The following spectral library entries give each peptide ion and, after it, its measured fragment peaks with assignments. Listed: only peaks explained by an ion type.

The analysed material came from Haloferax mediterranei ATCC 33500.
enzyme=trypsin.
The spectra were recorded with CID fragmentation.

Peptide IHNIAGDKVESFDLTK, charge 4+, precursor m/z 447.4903
72.08 | 17 Imm-V
84.08 | 10 Imm-K-NH3
86.10 | 100 Imm-L/I
88.04 | 21 Imm-D
120.08 | 33 Imm-F
129.10 | 51 y1-H2O
130.09 | 13 y1-NH3
147.11 | 44 y1
238.64 | 9 y4++
248.16 | 13 y2
251.15 | 22 b2
361.24 | 18 y3
365.19 | 52 b3
400.22 | 21 int. GDKV
476.27 | 29 y4
478.28 | 53 b4
533.80 | 12 y9++
574.30 | 11 b11-NH3++
610.82 | 15 y11-H2O++
619.82 | 48 y11++
620.32 | 51 y11++ iso1
710.36 | 9 y6
839.42 | 14 y7
938.48 | 10 y8
Probability: 99%

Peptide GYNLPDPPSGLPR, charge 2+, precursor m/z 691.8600
70.06 | 18 Imm-P
86.10 | 34 Imm-L/I
87.06 | 34 Imm-N
136.07 | 20 Imm-Y
193.09 | 25 a2
221.09 | 15 b2
313.69 | 14 y6++
335.13 | 100 b3
362.21 | 37 y7++
420.22 | 43 a4
448.22 | 44 b4
468.26 | 24 y9++
723.41 | 73 y7
838.45 | 19 y8
935.49 | 85 y9
Probability: 99%